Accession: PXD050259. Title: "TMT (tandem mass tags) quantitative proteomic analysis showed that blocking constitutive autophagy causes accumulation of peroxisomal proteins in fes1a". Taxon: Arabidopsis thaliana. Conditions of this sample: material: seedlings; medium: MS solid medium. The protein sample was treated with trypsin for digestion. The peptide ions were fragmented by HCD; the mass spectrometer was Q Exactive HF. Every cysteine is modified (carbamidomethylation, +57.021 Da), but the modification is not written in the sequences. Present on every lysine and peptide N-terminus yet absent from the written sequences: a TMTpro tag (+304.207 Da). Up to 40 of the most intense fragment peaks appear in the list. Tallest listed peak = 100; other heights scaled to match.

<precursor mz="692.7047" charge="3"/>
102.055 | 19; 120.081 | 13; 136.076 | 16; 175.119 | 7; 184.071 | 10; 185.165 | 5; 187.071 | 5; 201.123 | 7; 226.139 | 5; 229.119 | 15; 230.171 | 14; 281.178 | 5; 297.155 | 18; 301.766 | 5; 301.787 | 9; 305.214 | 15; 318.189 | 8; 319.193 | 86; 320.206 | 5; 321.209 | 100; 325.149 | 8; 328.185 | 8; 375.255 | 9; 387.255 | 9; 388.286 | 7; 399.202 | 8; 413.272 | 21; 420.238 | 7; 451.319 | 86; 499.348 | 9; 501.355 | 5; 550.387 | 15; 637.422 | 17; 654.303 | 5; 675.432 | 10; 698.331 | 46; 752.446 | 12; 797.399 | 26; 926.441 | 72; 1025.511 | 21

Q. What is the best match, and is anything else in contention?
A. DYDVEVLDADSVK [confident, 99%]

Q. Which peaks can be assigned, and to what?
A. y1 = 451.319, y2 = 550.387, y3 = 637.422, y4 = 752.446, b1 = 420.238, b3 = 698.331, b4 = 797.399, b5 = 926.441, b6 = 1025.511, int(DA) = 187.071, int(VE-CO) = 201.123, int(VE) = 229.119, int(VEV) = 328.185, immonium E = 102.055, immonium Y = 136.076, whole tag = 305.214

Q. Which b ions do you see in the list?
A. b1, b3, b4, b5 and b6.

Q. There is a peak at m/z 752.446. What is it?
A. The peak at m/z 752.446 belongs to y4, i.e. the last 4 residues (DSVK), charge 1+.

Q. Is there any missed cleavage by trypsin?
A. None.